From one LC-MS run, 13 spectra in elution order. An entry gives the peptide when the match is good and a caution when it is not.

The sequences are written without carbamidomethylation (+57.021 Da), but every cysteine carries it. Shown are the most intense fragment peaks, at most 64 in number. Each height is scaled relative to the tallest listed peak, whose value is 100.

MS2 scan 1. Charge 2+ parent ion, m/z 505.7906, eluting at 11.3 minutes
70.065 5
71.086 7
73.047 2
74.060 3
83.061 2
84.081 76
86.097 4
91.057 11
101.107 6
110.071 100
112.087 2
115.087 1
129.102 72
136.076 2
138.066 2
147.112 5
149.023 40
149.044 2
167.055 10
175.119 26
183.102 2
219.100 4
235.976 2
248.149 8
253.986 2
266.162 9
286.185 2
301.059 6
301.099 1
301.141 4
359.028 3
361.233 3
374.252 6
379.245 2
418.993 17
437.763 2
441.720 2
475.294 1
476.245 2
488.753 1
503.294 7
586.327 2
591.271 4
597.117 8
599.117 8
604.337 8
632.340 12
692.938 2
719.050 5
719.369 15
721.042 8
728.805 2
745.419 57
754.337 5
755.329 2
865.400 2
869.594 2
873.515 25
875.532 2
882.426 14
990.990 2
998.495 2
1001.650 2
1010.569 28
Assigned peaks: y1 at 175.119, y3 at 374.252, y4 at 503.294, y5 at 632.340, y6 at 745.419, y7 at 873.515, b2 at 266.162, b3 at 379.245, y2-NH3 at 286.185, b2-H2O at 248.149, b3-H2O at 361.233, precursor at 1010.569, K-NH3 immonium at 84.081, L/I immonium at 86.097, K immonium at 101.107, H immonium at 110.071, R-NH3 immonium at 112.087
Top candidate: HKLEEAKR
Confidence: secure
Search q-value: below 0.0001
Neutral mass: 1009.567 Da

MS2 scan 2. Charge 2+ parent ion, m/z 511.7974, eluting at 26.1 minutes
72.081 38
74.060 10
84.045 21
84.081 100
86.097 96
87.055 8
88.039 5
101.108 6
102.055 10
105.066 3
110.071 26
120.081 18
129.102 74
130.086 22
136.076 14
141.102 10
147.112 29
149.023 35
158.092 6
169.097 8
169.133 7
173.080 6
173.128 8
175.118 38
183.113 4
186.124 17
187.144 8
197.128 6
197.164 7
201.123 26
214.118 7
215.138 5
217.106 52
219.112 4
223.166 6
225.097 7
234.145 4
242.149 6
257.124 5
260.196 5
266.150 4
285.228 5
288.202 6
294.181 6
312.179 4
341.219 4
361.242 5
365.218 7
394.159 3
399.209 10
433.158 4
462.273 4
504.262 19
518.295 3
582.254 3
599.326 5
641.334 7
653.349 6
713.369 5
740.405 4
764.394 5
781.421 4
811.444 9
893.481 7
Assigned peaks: y1 at 147.112, y2 at 260.196, y3 at 361.242, y5 at 653.349, y1-H2O at 129.102, y1-NH3 at 130.086, a1 at 101.108, YET internal at 394.159, T immonium at 74.060, E-H2O immonium at 84.045, K-NH3 immonium at 84.081, L/I immonium at 86.097, E immonium at 102.055, Y immonium at 136.076
Top candidate: KLQYETLK
Confidence: secure
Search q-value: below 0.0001
Neutral mass: 1021.580 Da

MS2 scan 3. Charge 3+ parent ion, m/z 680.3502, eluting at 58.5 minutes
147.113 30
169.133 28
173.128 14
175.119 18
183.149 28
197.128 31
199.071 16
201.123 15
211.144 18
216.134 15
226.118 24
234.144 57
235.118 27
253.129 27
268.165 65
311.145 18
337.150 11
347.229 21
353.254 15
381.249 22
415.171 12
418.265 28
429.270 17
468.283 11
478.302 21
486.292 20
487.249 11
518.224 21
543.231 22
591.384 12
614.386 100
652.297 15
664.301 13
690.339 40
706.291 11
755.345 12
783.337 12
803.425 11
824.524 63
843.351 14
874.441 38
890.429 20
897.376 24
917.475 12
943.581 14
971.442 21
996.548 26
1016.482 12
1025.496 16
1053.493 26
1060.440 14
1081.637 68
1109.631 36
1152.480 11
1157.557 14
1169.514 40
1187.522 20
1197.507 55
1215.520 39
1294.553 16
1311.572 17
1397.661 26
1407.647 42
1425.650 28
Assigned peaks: y1 at 147.113, y2 at 234.144, y3 at 347.229, y4 at 418.265, y6 at 614.386, y8 at 824.524, b10 at 1215.520, b12 at 1425.650, y2-H2O at 216.134, y4-NH3 2+ at 201.123, y9-H2O at 943.581, b4-H2O at 518.224, b7-H2O at 783.337, b8-H2O at 897.376, b9-H2O at 1060.440, b10-H2O at 1197.507, b11-H2O at 1294.553, b12-H2O at 1407.647, a10 at 1187.522, a12 at 1397.661, PVA internal at 268.165, LPVA internal at 381.249, HNY internal at 415.171, PVALS internal at 468.283, PLPVA internal at 478.302, PLPVAL internal at 591.384
Top candidate: EDKYGAHNYHPLPVALSK
Confidence: probable
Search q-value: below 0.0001
Neutral mass: 2038.029 Da

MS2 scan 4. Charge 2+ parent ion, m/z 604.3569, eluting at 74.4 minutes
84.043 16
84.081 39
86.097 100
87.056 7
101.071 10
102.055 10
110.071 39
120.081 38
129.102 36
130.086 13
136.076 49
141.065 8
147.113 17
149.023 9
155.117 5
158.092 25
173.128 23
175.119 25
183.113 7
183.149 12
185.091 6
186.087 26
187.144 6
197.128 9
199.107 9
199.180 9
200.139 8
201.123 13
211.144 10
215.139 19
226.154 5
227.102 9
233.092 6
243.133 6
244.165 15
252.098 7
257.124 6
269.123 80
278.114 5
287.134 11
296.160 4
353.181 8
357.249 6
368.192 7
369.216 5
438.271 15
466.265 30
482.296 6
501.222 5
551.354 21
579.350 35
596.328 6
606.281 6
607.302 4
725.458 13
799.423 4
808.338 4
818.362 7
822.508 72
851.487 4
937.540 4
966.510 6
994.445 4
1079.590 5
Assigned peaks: y1 at 147.113, y2 at 244.165, y3 at 357.249, y7 at 725.458, y8 at 822.508, b2 at 186.087, b3 at 287.134, y1-H2O at 129.102, y1-NH3 at 130.086, y2-H2O at 226.154, b3-H2O at 269.123, b4-H2O at 368.192, a1 at 87.056, a2 at 158.092, PPT internal at 296.160, PPTG internal at 353.181, PPTGI internal at 466.265, PTGIL internal at 482.296, PPTGIL internal at 579.350, K-NH3 immonium at 84.081, L/I immonium at 86.097
Top candidate: NATVPPTGILPK
Confidence: secure
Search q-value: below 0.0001
Neutral mass: 1206.699 Da
Likely co-fragmented peptide: YNINSPESVSDHMYR, 3+, precursor 604.61. Ions: y1 at 175.119, b2 at 278.114, y4 at 606.281, y6 at 808.338, b7 at 818.362, y8 at 994.445

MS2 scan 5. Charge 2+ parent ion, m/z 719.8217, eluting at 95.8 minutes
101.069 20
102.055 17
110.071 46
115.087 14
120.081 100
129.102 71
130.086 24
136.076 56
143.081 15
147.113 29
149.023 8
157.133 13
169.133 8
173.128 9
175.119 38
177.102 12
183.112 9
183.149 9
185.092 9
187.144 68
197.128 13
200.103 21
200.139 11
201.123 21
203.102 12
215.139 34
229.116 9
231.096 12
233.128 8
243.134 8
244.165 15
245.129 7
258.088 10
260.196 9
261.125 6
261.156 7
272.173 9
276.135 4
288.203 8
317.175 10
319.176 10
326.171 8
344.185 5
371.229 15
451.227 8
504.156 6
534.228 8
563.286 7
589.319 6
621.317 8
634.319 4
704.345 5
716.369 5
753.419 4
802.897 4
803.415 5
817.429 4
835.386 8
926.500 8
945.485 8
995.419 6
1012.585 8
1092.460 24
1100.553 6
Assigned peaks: y1 at 147.113, y2 at 260.196, y5 at 589.319, y6 at 704.345, y7 at 835.386, y8 at 995.419, y9 at 1092.460, b2 at 143.081, b3 at 200.103, y1-H2O at 129.102, y1-NH3 at 130.086, y3-H2O at 371.229, a2 at 115.087, AGF internal at 276.135, PCMD internal at 504.156, E immonium at 102.055, F immonium at 120.081
Top candidate: AAGFPCMDAEELK
Confidence: secure
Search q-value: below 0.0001
Neutral mass: 1437.629 Da

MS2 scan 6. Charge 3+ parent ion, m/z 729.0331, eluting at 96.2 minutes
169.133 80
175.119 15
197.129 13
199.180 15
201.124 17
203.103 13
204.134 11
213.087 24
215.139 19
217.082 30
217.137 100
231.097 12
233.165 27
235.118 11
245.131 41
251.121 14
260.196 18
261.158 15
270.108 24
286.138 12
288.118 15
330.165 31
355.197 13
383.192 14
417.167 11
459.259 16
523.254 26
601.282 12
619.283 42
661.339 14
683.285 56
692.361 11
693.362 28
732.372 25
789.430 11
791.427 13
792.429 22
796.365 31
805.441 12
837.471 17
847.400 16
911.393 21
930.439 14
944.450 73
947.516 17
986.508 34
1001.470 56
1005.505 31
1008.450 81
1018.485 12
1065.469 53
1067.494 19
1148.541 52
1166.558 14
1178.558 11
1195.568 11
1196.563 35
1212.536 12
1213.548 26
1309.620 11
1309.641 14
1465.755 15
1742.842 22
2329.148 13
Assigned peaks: y2 at 260.196, y7 at 789.430, y9 at 1005.505, y15 at 1742.842, b2 at 217.082, b3 at 330.165, b8 at 930.439
Top candidate: TDLLKEDDIHSEITGEEIK
Confidence: probable
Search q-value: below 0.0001
Neutral mass: 2184.077 Da

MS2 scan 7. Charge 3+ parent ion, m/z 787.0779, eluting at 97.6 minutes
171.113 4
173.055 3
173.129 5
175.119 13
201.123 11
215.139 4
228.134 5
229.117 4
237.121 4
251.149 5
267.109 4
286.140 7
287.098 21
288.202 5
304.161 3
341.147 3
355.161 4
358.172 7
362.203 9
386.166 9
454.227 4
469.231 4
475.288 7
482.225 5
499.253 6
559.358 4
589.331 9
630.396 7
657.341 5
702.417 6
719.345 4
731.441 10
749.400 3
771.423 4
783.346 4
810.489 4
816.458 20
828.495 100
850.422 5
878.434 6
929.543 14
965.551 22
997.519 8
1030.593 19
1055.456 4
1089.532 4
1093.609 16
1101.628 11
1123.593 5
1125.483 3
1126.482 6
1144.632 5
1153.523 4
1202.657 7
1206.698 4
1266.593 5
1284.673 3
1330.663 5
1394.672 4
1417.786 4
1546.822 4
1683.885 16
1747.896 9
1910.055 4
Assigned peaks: y1 at 175.119, y5 at 559.358, y6 at 630.396, y7 at 731.441, y8 at 828.495, y9 at 965.551, y10 at 1093.609, y11 at 1206.698, y15 at 1747.896, b2 at 173.055, b3 at 287.098, b4 at 386.166, b5 at 499.253, b7 at 749.400, b8 at 878.434, b10 at 1153.523, b12 at 1394.672, y8-H2O at 810.489, y13-CH4SO at 1417.786, y15-CH4SO at 1683.885, y17-CH4SO at 1910.055, b5-NH3 at 482.225, b10-CH4SO at 1089.532, a4 at 358.172, SL-CO internal at 173.129, SL internal at 201.123, LH internal at 251.149, HE internal at 267.109
Top candidate: DGNVLLHEM[Oxidation]QIQHPTASLIAR
Confidence: secure
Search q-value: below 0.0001
Neutral mass: 2358.212 Da

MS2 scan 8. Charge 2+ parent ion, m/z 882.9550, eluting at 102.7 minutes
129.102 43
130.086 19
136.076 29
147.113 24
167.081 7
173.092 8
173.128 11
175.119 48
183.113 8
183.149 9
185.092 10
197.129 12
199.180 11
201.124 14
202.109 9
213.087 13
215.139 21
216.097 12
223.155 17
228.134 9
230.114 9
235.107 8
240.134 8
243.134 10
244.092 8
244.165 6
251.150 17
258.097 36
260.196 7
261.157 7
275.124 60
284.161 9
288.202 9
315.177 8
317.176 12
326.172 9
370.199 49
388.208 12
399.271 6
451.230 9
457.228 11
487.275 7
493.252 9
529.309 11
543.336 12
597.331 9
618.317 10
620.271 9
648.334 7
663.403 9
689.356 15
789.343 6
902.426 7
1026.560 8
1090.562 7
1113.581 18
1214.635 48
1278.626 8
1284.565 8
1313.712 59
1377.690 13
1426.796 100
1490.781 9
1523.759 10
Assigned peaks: y1 at 175.119, y2 at 288.202, y10 at 1090.562, y12 at 1278.626, y13 at 1377.690, y13 2+ at 689.356, y14 at 1490.781, b2 at 275.124, b3 at 388.208, b4 at 487.275, y10-CH4SO at 1026.560, y11-CH4SO at 1113.581, y12-CH4SO at 1214.635, b3-H2O at 370.199, SAA internal at 230.114
Top candidate: HHLVTSAAEAAEM[Oxidation]IIR
Confidence: probable
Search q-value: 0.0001
Neutral mass: 1763.895 Da

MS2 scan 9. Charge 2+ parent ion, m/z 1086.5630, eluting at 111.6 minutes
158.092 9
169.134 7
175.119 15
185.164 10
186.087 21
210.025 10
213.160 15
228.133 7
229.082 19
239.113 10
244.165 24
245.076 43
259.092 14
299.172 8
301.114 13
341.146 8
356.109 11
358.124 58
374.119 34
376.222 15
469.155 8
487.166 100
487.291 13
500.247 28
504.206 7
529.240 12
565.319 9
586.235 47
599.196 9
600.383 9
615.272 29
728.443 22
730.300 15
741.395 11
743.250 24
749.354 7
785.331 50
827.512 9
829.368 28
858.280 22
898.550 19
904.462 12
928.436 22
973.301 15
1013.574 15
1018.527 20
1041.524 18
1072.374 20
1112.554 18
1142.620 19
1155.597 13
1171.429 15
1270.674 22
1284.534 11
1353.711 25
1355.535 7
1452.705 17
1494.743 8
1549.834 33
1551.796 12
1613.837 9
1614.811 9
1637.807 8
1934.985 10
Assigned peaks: y2 at 244.165, y9 at 1018.527, y10 at 1155.597, b2 at 213.160, b3 at 376.222, b6 at 741.395, b7 at 904.462, b12 at 1494.743, a2 at 185.164
Top candidate: VIYLHDYIHPNEYISAPK
Confidence: probable
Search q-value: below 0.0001
Neutral mass: 2171.111 Da
Likely co-fragmented peptide: NADMEPVM[Oxidation]QEDAVQIAAVAR, 2+, precursor 1087.52. Ions: y1 at 175.119, b2 at 186.087, b3 at 301.114, y6 at 600.383, y7 at 728.443, y8 at 827.512, y9 at 898.550, y10 at 1013.574, y11 at 1142.620, y12 at 1270.674, y15 at 1613.837

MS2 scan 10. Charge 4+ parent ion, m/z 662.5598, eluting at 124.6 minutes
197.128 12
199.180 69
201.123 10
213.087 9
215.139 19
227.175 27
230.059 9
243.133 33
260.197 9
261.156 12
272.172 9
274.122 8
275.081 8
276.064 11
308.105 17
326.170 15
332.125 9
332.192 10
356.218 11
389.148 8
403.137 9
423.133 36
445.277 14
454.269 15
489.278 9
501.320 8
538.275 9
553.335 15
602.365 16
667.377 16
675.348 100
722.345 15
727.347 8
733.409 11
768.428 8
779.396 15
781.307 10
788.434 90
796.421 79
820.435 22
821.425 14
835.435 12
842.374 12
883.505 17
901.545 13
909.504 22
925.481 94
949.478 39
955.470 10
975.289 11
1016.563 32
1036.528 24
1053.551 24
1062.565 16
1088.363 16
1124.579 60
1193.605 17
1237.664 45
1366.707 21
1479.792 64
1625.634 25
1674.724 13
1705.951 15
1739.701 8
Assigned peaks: y2 at 260.197, y4 at 538.275, y12 at 1625.634, b4 at 454.269, b5 at 553.335, b6 at 667.377, b7 at 796.421, b8 at 909.504, y13-CH4SO at 1674.724, b7-NH3 at 779.396, a7 at 768.428
Top candidate: KPDIVNEIICCCNNHEIM[Oxidation]MLK
Confidence: uncertain
Runners-up: KPDIVNEIICCCNNHEIMM[Oxidation]LK (outside chance)
Neutral mass: 2646.210 Da

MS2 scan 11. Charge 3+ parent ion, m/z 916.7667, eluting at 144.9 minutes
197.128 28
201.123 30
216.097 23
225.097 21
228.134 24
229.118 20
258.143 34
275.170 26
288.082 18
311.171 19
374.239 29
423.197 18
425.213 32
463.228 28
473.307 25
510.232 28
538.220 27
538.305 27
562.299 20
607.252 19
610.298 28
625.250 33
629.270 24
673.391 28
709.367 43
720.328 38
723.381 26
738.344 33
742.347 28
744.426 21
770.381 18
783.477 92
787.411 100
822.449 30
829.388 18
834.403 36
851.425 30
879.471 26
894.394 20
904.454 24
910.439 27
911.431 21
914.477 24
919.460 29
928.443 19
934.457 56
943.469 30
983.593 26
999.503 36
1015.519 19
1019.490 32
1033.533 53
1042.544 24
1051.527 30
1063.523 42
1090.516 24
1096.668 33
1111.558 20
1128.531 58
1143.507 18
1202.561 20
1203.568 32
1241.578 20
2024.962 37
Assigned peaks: y2 at 275.170, y3 at 374.239, y4 at 473.307, y6 at 673.391, y7 at 744.426, y8 at 904.454, y9 at 1019.490, y10 at 1090.516, b2 at 197.128, b5 at 562.299, b6 at 709.367, b7 at 822.449, b8 at 879.471, b9 at 1042.544, b10 at 1202.561, y2-NH3 at 258.143, PDLH internal at 463.228, PDLHF internal at 610.298, PDLHFI internal at 723.381
Top candidate: VPDLHFIGYCVENNADCAAEVVQK
Confidence: secure
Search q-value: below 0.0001
Neutral mass: 2747.278 Da

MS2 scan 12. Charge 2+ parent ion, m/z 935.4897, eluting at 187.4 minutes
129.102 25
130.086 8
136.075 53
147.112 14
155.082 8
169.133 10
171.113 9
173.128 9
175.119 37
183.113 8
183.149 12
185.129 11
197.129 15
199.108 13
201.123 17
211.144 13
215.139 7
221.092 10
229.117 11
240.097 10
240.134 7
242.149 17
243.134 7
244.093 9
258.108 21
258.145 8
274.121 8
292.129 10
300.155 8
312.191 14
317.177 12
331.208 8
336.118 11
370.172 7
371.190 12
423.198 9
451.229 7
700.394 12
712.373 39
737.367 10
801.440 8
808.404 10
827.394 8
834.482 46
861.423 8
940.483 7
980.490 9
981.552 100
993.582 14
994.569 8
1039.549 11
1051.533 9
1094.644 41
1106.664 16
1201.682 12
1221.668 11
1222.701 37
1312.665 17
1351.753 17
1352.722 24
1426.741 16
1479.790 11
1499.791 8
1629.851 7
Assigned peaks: y1 at 175.119, y9 at 993.582, y10 at 1106.664, y11 at 1221.668, y12 at 1352.722, y13 at 1499.791, b2 at 242.149, b3 at 371.190, Y immonium at 136.075
Top candidate: IQEFMDLYTSALIIGR
Confidence: probable
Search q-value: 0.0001
Neutral mass: 1868.965 Da

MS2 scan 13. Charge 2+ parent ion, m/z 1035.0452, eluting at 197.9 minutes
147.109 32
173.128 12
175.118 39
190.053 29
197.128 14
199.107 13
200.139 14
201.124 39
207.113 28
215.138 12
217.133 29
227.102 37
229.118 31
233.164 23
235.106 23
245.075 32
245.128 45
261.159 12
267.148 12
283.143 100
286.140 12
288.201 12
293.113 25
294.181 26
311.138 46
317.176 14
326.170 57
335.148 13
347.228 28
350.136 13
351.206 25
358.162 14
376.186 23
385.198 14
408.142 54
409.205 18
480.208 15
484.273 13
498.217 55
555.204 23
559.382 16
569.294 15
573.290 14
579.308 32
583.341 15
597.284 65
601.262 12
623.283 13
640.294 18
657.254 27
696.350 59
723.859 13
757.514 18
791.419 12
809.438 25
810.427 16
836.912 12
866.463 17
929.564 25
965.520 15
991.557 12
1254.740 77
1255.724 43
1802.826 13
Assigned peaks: y3 at 347.228, y5 at 559.382, y7 at 757.514, y9 at 929.564, y12 at 1254.740, b2 at 311.138, b4 at 555.204, a2 at 283.143, EVG internal at 286.140, PEV internal at 326.170, EDL internal at 358.162, DLF internal at 376.186, YED internal at 408.142, PEVGD internal at 498.217, PEVGDV internal at 597.284
Top candidate: FYEDLFPEVGDVVLVTVK
Confidence: probable
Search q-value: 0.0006
Neutral mass: 2068.076 Da

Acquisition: The sample was taken from Schistosoma mansoni. Conditions of this sample: material: male head; time: adult, 45 days after mouse infection; sex: male. Enzymatic digestion was performed using trypsin.